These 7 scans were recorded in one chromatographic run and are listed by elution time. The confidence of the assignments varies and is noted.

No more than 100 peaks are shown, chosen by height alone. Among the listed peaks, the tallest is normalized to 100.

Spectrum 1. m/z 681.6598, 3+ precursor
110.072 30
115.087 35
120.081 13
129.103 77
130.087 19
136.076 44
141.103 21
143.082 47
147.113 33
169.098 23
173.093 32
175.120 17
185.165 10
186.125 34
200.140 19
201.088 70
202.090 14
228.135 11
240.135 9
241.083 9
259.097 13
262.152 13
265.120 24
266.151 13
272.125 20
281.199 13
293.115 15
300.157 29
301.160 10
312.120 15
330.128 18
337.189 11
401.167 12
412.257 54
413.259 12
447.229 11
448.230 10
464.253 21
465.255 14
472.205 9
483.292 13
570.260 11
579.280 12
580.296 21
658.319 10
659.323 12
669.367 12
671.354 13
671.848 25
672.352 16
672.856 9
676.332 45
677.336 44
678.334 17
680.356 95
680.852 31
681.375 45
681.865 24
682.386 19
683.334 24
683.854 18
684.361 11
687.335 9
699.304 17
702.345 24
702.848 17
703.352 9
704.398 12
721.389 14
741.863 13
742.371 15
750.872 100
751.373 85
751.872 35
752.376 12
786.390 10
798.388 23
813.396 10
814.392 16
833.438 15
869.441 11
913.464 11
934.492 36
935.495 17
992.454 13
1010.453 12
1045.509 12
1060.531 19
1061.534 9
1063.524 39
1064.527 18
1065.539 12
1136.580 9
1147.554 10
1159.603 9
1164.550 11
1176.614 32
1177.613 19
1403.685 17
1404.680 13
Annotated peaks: none
Best candidate: not identified

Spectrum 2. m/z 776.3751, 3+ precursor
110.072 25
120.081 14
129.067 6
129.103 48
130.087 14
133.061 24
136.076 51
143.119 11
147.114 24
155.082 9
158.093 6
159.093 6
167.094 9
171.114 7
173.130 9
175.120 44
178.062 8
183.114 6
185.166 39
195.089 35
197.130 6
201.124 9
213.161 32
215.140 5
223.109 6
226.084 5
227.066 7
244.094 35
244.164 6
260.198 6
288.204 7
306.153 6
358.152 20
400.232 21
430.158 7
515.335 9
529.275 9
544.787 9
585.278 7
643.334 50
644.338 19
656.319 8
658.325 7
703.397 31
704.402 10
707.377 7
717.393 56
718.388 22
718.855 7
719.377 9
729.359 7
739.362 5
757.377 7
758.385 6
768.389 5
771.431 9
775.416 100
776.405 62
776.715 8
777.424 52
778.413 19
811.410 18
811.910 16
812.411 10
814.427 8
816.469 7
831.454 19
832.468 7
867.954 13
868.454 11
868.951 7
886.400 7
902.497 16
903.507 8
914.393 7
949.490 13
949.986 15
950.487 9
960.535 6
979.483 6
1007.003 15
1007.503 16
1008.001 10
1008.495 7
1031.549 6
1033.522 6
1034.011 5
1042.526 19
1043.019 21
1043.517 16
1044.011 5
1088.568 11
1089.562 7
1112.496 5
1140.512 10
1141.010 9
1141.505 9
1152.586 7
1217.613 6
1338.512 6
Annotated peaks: none
Best candidate: no confident match

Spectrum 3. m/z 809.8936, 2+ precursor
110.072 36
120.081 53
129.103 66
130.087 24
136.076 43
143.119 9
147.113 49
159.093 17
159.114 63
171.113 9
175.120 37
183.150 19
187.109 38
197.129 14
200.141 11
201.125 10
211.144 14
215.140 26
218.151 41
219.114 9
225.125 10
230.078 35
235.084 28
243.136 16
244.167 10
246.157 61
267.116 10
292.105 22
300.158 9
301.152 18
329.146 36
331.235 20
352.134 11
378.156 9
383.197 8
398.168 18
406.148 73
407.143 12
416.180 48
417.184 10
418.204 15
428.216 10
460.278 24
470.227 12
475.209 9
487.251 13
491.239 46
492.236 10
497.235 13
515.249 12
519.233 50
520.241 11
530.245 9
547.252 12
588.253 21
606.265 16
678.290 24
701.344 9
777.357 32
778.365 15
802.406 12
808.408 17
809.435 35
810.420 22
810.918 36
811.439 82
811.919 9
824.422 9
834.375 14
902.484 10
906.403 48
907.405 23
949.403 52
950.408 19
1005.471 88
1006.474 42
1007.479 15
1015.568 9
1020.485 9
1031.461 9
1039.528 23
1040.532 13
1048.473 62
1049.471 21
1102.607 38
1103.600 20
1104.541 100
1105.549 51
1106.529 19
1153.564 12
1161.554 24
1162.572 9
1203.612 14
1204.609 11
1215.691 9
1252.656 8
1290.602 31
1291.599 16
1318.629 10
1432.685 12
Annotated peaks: 175.120 y1 +R | 246.157 y2 +A | 418.204 y4 +GD | 547.252 y5 +E | 678.290 y6 +M | 777.357 y7 +V | 906.403 y8 +E | 1005.471 y9 +V | 1104.541 y10 +V | 1203.612 y11 +V | 1318.629 y12 +D | 1432.685 y13 +N | 187.109 b2 +SV | 301.152 b3 +N | 416.180 b4 +D | 515.249 b5 +V | 398.168 b4-18 | 497.235 b5-18 | 824.422 b8-18 | 159.114 a2 | 487.251 a5 | 329.146 VND internal | 417.184 VMEG internal | 428.216 VNDV internal | 778.365 y7 isotope | 907.405 y8 isotope | 1006.474 y9 isotope | 1007.479 y9 2nd isotope | 1105.549 y10 isotope | 1204.609 y11 isotope
Best candidate: SVNDVVVEVMEGDAR, 90%

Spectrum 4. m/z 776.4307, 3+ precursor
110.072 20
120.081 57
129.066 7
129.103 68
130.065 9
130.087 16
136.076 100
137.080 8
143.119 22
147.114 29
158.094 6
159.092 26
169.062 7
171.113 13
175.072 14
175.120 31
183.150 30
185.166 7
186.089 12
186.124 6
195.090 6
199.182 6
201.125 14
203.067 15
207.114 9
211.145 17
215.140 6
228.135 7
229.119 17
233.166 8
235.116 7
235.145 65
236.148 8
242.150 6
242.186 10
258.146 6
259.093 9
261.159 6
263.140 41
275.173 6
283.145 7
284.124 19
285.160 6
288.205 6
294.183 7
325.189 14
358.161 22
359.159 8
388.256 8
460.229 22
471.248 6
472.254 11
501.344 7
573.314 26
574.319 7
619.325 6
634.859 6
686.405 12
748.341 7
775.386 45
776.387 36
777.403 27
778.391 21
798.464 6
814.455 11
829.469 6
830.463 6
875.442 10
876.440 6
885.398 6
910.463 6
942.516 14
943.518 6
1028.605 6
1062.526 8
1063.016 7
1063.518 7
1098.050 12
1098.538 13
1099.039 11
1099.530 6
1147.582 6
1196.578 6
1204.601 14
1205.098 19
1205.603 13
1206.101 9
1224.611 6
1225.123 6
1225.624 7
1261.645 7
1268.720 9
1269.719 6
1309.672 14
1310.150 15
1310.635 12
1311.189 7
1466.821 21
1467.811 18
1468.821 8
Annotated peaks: 147.114 y1 +K | 275.173 y2 +Q | 388.256 y3 +L | 501.344 y4 +L | 1028.605 y9 | 1268.720 y11 +PE(+14.02) | 634.859 y11(2+) | 1466.821 y13 +PT | 263.140 b2 +VY | 129.103 y1-18 | 130.087 y1-17 | 258.146 y2-17 | 471.248 b8-17(2+) | 235.145 a2 | 358.161 VEE internal | 136.076 imm(Y) | 137.080 imm(Y) isotope | 236.148 a2 isotope | 1269.719 y11 isotope
Best candidate: VYVEELKPTPE(+14.02)GDLEILLQK, 35%

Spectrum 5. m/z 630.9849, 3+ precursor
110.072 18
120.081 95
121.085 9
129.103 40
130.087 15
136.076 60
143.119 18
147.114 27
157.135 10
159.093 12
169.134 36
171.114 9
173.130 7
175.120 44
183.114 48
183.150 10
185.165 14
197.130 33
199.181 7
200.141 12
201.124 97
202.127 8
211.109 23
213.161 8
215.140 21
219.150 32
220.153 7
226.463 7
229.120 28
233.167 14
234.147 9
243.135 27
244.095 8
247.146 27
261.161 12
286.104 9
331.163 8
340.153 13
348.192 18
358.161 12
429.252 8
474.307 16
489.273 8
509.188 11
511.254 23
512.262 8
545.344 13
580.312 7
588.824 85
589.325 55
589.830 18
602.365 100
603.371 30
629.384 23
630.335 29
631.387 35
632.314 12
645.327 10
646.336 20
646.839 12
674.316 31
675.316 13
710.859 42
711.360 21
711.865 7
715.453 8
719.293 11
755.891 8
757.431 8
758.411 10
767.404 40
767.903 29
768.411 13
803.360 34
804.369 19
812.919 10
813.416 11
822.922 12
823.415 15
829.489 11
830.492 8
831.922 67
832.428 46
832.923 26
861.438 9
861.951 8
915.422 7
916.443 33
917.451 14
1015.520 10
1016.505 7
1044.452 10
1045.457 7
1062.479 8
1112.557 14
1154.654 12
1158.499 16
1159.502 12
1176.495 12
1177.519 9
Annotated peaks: 175.120 y1 +R | 474.307 y4 +SLV | 545.344 y5 +A | 602.365 y6 +G | 715.453 y7 +I | 829.489 y8 +N | 1154.654 y11 +PVE | 646.336 y12(2+) +D(+21.98) | 710.859 y13(2+) +E | 767.404 y14(2+) +L | 831.922 y15(2+) +E | 229.120 b2 +EV | 358.161 b3 +E | 1062.479 b9 | 1176.495 b10 +N | 822.922 y15-18(2+) | 823.415 y15-17(2+) | 211.109 b2-18 | 340.153 b3-18 | 719.293 b6-18 | 915.422 b8-18 | 1044.452 b9-18 | 1158.499 b10-18 | 201.124 a2 | 509.188 ELED(+21.98) internal | 202.127 a2 isotope | 603.371 y6 isotope | 646.839 y12(2+) isotope | 711.360 y13(2+) isotope | 711.865 y13(2+) 2nd isotope | 767.903 y14(2+) isotope | 768.411 y14(2+) 2nd isotope | 830.492 y8 isotope | 832.428 y15(2+) isotope | 832.923 y15(2+) 2nd isotope | 1045.457 b9-18 isotope | 1159.502 b10-18 isotope
Best candidate: EVELEDPVENIGASLVR plus a sodium ion in place of a proton (+21.982 Da), site not determined, 90%

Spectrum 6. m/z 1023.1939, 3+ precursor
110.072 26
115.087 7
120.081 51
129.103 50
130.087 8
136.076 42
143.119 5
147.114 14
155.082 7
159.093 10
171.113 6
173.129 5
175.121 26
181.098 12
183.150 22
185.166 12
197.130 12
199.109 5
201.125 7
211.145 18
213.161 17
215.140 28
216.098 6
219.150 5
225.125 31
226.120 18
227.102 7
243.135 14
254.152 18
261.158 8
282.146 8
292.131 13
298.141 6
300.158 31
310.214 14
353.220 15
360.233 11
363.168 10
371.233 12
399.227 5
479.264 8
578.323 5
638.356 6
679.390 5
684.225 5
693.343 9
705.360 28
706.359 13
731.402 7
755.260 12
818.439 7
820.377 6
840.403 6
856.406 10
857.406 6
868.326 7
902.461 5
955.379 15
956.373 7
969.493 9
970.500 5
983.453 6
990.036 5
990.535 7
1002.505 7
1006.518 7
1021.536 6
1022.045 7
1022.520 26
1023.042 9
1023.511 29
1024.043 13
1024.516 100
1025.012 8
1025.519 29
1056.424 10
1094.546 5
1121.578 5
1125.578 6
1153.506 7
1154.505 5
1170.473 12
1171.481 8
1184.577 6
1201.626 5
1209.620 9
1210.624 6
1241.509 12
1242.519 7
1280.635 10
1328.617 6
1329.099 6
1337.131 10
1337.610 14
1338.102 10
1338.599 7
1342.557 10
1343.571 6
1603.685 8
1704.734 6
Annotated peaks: 147.114 y1 +K | 261.158 y2 +N | 479.264 y4 +AF | 705.360 y6 +PE | 818.439 y7 +I | 292.131 b2 +YQ | 363.168 b3 +A | 902.461 b15(2+) | 129.103 y1-18 | 130.087 y1-17 | 298.141 PEA internal | 310.214 VIP internal | 360.233 FVI internal | 110.072 imm(H) | 120.081 imm(F) | 136.076 imm(Y) | 159.093 imm(W) | 706.359 y6 isotope
Best candidate: YQAYELIHARWAMLGAAGFVIPEAFNK picked at isotope +1, 85%

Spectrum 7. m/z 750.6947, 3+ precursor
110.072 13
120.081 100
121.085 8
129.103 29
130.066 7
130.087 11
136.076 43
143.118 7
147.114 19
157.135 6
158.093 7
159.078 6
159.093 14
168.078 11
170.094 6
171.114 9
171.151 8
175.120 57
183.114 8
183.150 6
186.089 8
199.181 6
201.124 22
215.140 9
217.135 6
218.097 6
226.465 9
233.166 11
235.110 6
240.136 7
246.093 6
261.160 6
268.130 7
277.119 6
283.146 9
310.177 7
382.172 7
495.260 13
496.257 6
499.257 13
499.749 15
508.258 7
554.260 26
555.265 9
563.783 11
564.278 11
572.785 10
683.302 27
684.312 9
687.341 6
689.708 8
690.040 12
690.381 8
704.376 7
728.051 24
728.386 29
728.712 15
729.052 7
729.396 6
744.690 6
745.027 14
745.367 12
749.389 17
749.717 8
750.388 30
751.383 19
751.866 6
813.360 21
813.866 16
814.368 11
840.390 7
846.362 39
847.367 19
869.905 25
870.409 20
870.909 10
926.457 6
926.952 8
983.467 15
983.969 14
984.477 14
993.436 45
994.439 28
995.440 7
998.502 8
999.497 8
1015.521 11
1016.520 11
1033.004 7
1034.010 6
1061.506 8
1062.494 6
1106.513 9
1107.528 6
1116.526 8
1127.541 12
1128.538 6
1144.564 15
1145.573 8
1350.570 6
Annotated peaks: none
Best candidate: none found

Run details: The sample was digested using trypsin. Fragmentation used: HCD.